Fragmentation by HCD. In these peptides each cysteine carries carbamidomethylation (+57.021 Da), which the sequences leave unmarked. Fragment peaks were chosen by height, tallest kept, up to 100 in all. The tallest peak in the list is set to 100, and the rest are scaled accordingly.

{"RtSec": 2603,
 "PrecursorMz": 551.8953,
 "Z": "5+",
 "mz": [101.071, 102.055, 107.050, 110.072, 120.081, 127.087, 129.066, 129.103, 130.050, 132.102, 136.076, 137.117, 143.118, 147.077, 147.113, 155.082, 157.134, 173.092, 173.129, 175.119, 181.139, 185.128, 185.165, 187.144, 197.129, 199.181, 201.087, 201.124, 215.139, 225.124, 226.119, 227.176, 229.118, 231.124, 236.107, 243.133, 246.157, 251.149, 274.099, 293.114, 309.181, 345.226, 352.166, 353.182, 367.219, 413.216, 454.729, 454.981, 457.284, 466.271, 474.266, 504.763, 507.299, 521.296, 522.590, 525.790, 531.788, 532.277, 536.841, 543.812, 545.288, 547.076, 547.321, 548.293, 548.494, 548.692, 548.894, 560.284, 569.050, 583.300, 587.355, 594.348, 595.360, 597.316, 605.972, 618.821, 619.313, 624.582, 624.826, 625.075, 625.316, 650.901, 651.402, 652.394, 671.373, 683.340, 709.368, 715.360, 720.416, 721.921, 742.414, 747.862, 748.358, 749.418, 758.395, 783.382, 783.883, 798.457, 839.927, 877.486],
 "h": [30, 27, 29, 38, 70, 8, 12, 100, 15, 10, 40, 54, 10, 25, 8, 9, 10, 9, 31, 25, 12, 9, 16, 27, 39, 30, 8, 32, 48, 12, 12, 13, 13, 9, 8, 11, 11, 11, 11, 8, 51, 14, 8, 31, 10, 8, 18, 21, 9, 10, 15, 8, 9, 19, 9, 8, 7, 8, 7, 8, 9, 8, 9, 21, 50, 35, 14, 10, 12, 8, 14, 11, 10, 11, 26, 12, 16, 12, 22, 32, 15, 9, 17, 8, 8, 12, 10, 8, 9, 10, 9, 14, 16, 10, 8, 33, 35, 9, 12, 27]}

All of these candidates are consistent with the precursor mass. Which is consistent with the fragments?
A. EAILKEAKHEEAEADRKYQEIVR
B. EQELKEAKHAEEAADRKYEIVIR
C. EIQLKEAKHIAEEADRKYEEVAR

C, i.e. EIQLKEAKHIAEEADRKYEEVAR. Per candidate, the matched b and y ions number 2 for A, 1 for B and 16 for C.

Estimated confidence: confident, 99%
Peak annotations: 175.119: y1 | 246.157: y2 | 345.226: y3 | 474.266: y4 | 525.790: y8²⁺ | 583.300: y9²⁺ | 618.821: y10²⁺ | 683.340: y11²⁺ | 747.862: y12²⁺ | 783.382: y13²⁺ | 522.590: y13³⁺ | 839.927: y14²⁺ | 560.284: y14³⁺ | 605.972: y15³⁺ | 715.360: y18³⁺ | 243.133: b2 | 748.358: y6-H2O | 225.124: b2-H2O | 353.182: b3-H2O | 466.271: b4-H2O | 102.055: a1 | 215.139: a2 | 548.293: p-H2O⁵⁺ | 548.494: p-NH3⁵⁺ | 101.071: imm. Q | 110.072: imm. H | 136.076: imm. Y | 548.692: p-NH3⁵⁺ iso1 | 548.894: p-NH3⁵⁺ iso2 | 783.883: y13²⁺ iso1